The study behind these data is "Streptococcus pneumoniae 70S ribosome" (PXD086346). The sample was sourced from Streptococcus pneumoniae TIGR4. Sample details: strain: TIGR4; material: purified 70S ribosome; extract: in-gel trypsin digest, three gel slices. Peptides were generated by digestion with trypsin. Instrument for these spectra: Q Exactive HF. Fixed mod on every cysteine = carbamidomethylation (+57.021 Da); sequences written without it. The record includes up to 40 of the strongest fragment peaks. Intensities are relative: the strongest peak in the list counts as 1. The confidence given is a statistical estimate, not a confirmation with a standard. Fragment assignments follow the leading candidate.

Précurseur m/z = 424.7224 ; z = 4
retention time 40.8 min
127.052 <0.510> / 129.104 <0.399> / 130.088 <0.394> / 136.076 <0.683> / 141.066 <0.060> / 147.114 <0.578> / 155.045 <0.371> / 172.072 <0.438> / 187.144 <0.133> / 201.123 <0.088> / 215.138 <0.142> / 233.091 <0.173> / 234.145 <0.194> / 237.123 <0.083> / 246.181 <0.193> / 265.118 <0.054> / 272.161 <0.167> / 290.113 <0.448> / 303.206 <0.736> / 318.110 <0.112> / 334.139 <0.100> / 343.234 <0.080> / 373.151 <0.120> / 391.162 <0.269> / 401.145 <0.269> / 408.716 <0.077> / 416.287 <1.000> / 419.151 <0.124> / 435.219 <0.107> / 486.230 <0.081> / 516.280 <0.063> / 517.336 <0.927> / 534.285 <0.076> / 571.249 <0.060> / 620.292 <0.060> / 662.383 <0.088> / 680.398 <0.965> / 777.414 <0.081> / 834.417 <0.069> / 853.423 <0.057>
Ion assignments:
ion	m/z
y1	147.114
y2	234.145
y7	853.423
y9++	534.285
y1-H2O	129.104
y1-NH3	130.088
a2	201.123
Match: VEGTEITLHRPNDSK [very likely, 90%]
Formula: C71H118N22O26 | Calculated monoisotopic mass: 1694.8588 Da | Mass error: +1.0 ppm | Backbone bonds with an ion: 4 of 14 | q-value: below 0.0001 | Precursor neutral mass: 1694.860 Da | Stretches of unproven order: V1-I6, T7-L8, H9-D13